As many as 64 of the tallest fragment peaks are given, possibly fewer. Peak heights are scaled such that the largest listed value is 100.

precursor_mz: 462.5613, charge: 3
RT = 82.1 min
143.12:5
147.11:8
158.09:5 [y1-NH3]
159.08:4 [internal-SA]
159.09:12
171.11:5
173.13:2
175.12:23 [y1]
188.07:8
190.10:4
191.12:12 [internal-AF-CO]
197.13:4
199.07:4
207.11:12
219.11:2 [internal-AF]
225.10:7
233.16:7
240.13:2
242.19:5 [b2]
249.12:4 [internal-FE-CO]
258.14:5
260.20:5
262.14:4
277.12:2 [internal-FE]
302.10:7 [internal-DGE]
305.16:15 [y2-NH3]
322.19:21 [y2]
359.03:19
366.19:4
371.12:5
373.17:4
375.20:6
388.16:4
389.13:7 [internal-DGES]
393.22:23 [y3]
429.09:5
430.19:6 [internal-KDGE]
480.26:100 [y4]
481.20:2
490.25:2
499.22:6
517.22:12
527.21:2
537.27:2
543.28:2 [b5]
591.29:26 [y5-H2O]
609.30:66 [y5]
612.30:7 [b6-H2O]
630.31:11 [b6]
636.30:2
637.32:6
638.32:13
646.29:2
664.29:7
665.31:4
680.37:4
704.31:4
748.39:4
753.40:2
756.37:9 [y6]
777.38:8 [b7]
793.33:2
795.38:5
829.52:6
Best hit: IKDGESFESAFR
Confidence: firm, 99%
Mods: none
Formula: C61H92N16O21
Theoretical neutral mass: 1384.6623 Da
Mass error: -0.2 ppm
Cleavages seen: 8 of 11
Protein: Small ribosomal subunit protein bS21 (rpsU, Q6MR60)
Position in protein: 6-17
Species: Bdellovibrio bacteriovorus

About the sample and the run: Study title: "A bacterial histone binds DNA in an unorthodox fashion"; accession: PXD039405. Conditions of this sample: organism: Bdellovibrio bacteriovorus; material: cells; extract: whole cell extract; method: Q Exactive, HCD, 120 min gradient. Proteins were subjected to digestion with trypsin. Which fragmentation method? HCD.